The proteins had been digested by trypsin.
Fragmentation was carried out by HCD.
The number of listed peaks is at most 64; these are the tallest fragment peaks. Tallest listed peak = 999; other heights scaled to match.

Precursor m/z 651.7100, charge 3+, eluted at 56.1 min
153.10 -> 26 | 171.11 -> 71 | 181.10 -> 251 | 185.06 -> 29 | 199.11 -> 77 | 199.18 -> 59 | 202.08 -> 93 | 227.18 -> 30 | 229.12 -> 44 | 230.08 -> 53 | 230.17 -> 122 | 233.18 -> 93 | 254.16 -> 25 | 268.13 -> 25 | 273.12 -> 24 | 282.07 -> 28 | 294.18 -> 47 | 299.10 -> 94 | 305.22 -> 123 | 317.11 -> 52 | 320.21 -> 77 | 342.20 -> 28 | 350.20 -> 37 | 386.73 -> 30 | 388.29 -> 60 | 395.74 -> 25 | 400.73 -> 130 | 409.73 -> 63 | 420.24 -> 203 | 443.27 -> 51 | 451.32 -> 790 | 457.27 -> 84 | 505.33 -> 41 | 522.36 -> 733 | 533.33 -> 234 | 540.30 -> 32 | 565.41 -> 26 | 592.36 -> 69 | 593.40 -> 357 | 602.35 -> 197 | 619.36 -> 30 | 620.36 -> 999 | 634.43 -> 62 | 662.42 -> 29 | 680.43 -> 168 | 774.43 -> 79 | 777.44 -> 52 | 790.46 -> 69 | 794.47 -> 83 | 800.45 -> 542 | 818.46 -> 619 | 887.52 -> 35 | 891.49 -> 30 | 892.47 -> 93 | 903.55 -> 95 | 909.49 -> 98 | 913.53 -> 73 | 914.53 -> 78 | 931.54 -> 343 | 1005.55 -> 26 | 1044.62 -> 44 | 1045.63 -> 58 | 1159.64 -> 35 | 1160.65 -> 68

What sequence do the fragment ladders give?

The precursor's neutral mass is 1952.108 Da, given m/z 651.7100 and charge 3+.

y-ion series, C-terminus onward, starting at 19.018 (water plus a proton):
y1 451.32: +432.30 = K(+304.21)
y2 522.36: +71.04 = A
y3 593.40: +71.04 = A
y4 680.43: +87.03 = S
y5 794.47: +114.04 = N
y6 909.49: +115.02 = D
Final y -> MH+: 1043.63 = an open gap

b-ion ladder, read starting at the N-terminus, from a single proton (1.007):
b1 420.24: +419.23 = D with the terminal +304.21
b2 533.33: +113.09 = L/I
b3 620.36: +87.03 = S
b5 818.46: +198.10 = possibly P + T
b6 931.54: +113.08 = L/I
b7 1044.62: +113.08 = L/I
b8 1159.64: +115.02 = D

So far the sequence reads (tmtpro)-DLS[198.10]LLDNSAAK(tmtpro), with masses in place of the unread parts. Any L could be I.

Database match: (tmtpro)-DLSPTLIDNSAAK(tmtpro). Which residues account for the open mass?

- PT: calculated 198.100, observed 198.10
The whole peptide comes to 1952.108 Da, against 1952.108 measured.

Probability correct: 0.99
Matched peaks: 171.11 = int(PT-28) | 181.10 = int(PT-18) | 199.11 = int(PT) | 199.18 = int(LI-28) | 202.08 = int(NS) | 227.18 = int(LI) | 229.12 = int(ID) | 230.08 = int(DN) | 273.12 = int(NSA) | 299.10 = int(DNS-18) | 305.22 = cleaved tag | 317.11 = int(DNS) | 342.20 = int(LID) | 420.24 = b1 | 451.32 = y1 | 505.33 = a2 | 522.36 = y2 | 533.33 = b2 | 540.30 = int(PTLID) | 592.36 = a3 | 593.40 = y3 | 602.35 = b3-18 | 620.36 = b3 | 662.42 = y4-18 | 680.43 = y4 | 777.44 = y5-17 | 790.46 = a5 | 794.47 = y5 | 800.45 = b5-18 | 818.46 = b5 | 891.49 = y6-18 | 892.47 = y6-17 | 903.55 = a6 | 909.49 = y6 | 913.53 = b6-18 | 914.53 = b6-18 M+1 | 931.54 = b6 | 1005.55 = y7-17 | 1044.62 = b7 | 1159.64 = b8